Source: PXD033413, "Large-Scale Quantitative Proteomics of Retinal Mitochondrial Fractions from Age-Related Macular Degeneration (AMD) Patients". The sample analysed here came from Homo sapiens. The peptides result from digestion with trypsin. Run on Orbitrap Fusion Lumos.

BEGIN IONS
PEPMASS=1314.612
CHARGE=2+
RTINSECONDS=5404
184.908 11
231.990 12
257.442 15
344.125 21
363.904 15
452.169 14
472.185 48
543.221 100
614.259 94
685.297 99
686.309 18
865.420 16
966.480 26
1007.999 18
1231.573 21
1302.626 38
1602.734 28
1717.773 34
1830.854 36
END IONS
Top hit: C[+39.9949]SLQAAAILDANDAHQTETSSSQVK, probability 70%; else anything else, probability 30%
Measured neutral mass: 2627.209 Da
Fragment ions: 344.125 [b3]; 472.185 [b4]; 543.221 [b5]; 614.259 [b6]; 685.297 [b7]; 865.420 [y8]; 966.480 [y9]; 1007.999 [y19(2+)]; 1231.573 [y11]; 1302.626 [y12]; 1602.734 [y15]; 1717.773 [y16]; 1830.854 [y17]